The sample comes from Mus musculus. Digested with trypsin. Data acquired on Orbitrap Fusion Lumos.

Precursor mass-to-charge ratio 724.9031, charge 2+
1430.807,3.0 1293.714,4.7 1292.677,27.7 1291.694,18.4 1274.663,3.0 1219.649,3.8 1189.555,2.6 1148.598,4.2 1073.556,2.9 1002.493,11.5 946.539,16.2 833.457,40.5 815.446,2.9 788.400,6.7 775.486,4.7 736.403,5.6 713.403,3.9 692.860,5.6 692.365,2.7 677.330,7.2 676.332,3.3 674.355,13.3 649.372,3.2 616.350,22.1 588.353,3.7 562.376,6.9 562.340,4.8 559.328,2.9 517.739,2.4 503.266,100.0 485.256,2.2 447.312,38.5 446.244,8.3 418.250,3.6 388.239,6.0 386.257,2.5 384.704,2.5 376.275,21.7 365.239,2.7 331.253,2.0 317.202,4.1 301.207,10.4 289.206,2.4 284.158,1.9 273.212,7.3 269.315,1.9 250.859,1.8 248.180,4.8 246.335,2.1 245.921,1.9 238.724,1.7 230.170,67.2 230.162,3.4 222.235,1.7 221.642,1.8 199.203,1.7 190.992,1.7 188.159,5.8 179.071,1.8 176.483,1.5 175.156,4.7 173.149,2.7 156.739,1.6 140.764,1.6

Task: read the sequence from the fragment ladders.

With m/z 724.9031 and charge 2+, the precursor has a neutral mass of 1447.792 Da.

y ions, from the C-terminus, starting at water plus a proton (19.018):
y1 376.275: +357.257 = K(+229.16)
y2 447.312: +71.037 = A
y3 562.340: +115.028 = D
y4 649.372: +87.032 = S
y5 736.403: +87.031 = S
y6 833.457: +97.054 = P
y7 946.539: +113.082 = L/I
y9 1148.598: +202.059 = a gap (could be A + M, or D + S, in either order)
Going from the last y ion to the whole peptide (MH+): 300.20 = A with the terminal +229.16

b ions read from the N-terminal end; the starting point is a proton (1.007):
b1 301.207: +300.200 = A with the terminal +229.16
b2 388.239: +87.032 = S
b3 503.266: +115.027 = D
b4 616.350: +113.084 = L/I
b5 713.403: +97.053 = P
b 1002.493: +289.090 = a gap (could be C(+57.02) + E, in either order)
MH+ less water exceeds the last b ion by 428.30, corresponding to a gap (could be A + K(+229.16), in either order)

The spectrum matches (tmt)-ASDIPSSDAK(tmt), whose calculated mass is 1447.792 Da. These steps cannot tell L from I.

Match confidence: 99%
Ion assignments:
376.275 y1
447.312 y2
562.340 y3
649.372 y4
736.403 y5
833.457 y6
946.539 y7
1148.598 y9
301.207 b1
388.239 b2
503.266 b3
616.350 b4
713.403 b5
1002.493 b8
815.446 y6-H2O
485.256 b3-H2O
273.212 a1
588.353 a4
230.170 tag ion